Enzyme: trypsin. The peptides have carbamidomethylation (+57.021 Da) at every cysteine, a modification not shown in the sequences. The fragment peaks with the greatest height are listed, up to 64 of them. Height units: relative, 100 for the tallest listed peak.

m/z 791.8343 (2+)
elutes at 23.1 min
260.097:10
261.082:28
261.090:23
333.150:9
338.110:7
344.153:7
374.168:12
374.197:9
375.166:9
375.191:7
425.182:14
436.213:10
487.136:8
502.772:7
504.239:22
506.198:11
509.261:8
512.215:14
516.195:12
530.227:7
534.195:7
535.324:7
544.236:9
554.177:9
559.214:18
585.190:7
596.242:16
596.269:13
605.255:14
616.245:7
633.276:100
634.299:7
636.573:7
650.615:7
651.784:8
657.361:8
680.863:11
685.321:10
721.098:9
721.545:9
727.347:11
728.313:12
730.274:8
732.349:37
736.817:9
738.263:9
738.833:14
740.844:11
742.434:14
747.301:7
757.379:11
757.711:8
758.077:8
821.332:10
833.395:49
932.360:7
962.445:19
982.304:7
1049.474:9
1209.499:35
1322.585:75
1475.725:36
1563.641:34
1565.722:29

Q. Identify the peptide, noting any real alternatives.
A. EMICSETVEEREA, confident, 99%

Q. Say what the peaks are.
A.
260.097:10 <none>
261.082:28 <none>
261.090:23 <b2>
333.150:9 <none>
338.110:7 <none>
344.153:7 <none>
374.168:12 <b3>
374.197:9 <none>
375.166:9 <none>
375.191:7 <none>
425.182:14 <none>
436.213:10 <none>
487.136:8 <none>
502.772:7 <none>
504.239:22 <y4>
506.198:11 <none>
509.261:8 <none>
512.215:14 <none>
516.195:12 <b4-H2O>
530.227:7 <none>
534.195:7 <b4>
535.324:7 <none>
544.236:9 <internal EERE>
554.177:9 <none>
559.214:18 <none>
585.190:7 <none>
596.242:16 <y10-H2O(2+)>
596.269:13 <none>
605.255:14 <y10(2+)>
616.245:7 <y5-NH3>
633.276:100 <y5>
634.299:7 <none>
636.573:7 <none>
650.615:7 <none>
651.784:8 <none>
657.361:8 <none>
680.863:11 <none>
685.321:10 <none>
721.098:9 <none>
721.545:9 <none>
727.347:11 <none>
728.313:12 <none>
730.274:8 <none>
732.349:37 <y6>
736.817:9 <none>
738.263:9 <none>
738.833:14 <none>
740.844:11 <none>
742.434:14 <none>
747.301:7 <none>
757.379:11 <none>
757.711:8 <none>
758.077:8 <none>
821.332:10 <none>
833.395:49 <y7>
932.360:7 <none>
962.445:19 <y8>
982.304:7 <none>
1049.474:9 <y9>
1209.499:35 <y10>
1322.585:75 <y11>
1475.725:36 <none>
1563.641:34 <none>
1565.722:29 <none>

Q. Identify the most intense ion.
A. At m/z 633.276 the ion is y5, which denotes the last 5 residues (EEREA), charge 1+.

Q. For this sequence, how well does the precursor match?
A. That is an error of -7.0 ppm, since the calculated m/z is 791.8398.